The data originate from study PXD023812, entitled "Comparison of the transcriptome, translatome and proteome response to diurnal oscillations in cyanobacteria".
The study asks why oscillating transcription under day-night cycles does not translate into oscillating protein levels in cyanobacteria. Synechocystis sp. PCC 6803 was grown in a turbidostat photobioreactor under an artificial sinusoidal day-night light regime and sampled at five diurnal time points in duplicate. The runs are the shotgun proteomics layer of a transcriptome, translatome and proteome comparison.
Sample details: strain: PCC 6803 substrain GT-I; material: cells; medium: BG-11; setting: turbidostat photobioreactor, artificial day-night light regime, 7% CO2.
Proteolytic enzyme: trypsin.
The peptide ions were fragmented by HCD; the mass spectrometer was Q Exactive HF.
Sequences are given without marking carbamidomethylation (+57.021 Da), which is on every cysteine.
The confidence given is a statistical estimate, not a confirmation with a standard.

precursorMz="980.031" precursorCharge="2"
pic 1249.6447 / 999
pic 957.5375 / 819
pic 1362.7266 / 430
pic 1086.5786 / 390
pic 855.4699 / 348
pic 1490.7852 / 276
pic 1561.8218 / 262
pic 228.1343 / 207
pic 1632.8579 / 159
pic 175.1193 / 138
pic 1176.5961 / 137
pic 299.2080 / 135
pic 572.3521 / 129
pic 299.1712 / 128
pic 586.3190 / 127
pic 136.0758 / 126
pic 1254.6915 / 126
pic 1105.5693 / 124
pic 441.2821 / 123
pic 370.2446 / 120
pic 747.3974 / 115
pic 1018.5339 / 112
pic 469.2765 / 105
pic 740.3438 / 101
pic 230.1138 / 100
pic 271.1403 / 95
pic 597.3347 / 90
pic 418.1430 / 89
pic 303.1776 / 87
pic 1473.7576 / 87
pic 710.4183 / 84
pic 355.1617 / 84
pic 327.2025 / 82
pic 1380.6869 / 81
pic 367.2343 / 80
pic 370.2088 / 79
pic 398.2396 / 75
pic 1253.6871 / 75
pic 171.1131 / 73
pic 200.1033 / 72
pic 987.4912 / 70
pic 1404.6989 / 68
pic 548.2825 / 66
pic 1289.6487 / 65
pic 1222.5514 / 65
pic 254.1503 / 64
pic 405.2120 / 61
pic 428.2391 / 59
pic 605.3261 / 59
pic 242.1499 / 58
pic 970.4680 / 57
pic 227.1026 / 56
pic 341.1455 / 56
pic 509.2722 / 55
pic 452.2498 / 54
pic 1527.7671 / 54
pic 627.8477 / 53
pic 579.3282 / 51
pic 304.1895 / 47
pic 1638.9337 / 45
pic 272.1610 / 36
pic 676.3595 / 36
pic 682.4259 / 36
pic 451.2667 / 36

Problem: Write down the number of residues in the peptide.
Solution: Length: 19 residues.

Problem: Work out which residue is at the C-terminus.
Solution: Arginine, symbol R.

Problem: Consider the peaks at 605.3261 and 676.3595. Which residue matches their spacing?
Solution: The observed gap, 71.0334, agrees with the residue mass of alanine (A), 71.0371.

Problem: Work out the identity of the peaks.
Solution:
m/z 175.1193: y1
m/z 405.2120: y3
m/z 605.3261: y5
m/z 676.3595: y6
m/z 747.3974: y7
m/z 957.5375: y9
m/z 1086.5786: y10
m/z 1249.6447: y11
m/z 1362.7266: y12
m/z 1490.7852: y13
m/z 1561.8218: y14
m/z 1632.8579: y15
m/z 171.1131: b2
m/z 228.1343: b3
m/z 327.2025: b4
m/z 398.2396: b5
m/z 469.2765: b6
m/z 597.3347: b7
m/z 710.4183: b8
m/z 1473.7576: y13-NH3
m/z 451.2667: b6-H2O
m/z 579.3282: b7-H2O
m/z 855.4699: b9-H2O
m/z 299.2080: a4
m/z 370.2446: a5
m/z 441.2821: a6
m/z 682.4259: a8
m/z 200.1033: internal AQ
m/z 227.1026: internal EP
m/z 230.1138: internal AAS
m/z 242.1499: internal QI
m/z 254.1503: internal ASL-H2O
m/z 271.1403: internal AAQ
m/z 272.1610: internal ASL
m/z 299.1712: internal GVAA
m/z 370.2088: internal VAAQ
m/z 136.0758: immonium Y

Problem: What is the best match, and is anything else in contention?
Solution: {"GLGVAAQIYEPIAASLTER": "99%"}

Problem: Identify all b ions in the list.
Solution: b2, b3, b4, b5, b6, b7 and b8.

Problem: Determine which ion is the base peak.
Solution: You are looking at y11 at m/z 1249.6447, which corresponds to the last 11 residues (YEPIAASLTER), charge 1+.

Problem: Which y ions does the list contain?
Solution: y1, y3, y5, y6, y7, y9, y10, y11, y12, y13, y14 and y15.